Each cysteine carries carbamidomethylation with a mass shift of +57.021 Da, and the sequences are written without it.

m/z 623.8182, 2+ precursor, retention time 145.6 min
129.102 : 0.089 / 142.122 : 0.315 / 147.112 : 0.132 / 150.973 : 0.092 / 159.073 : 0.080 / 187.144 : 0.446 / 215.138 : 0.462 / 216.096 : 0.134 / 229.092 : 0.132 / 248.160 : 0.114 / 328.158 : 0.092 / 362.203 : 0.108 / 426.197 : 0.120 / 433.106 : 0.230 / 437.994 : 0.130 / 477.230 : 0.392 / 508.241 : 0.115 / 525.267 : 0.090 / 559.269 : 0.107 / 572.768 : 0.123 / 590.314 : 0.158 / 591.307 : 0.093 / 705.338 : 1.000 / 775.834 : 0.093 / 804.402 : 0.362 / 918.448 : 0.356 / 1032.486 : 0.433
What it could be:
#1 LTNNVDLDNTK (very strong, 99%)
Elemental formula: C51H87N15O21
Explained intensity: 79%
Neutral mass: 1245.622 Da
Residues whose order the peaks leave open: L1-T2
Ions assigned: 129.102 (y1-H2O), 147.112 (y1), 187.144 (a2), 215.138 (b2), 216.096 (int(TN)), 229.092 (int(NN)), 248.160 (y2), 328.158 (int(NNV)), 362.203 (y3), 426.197 (b4-NH3), 477.230 (y4), 508.241 (y9-NH3++), 525.267 (b5-NH3), 590.314 (y5), 705.338 (y6), 804.402 (y7), 918.448 (y8), 1032.486 (y9)

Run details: Sample origin: Homo sapiens. Sample conditions: extract: multidrug inhibitor bead kinase enrichment; method: 2 m monolithic silica-C18 column, Q Exactive. Fragmentation | HCD.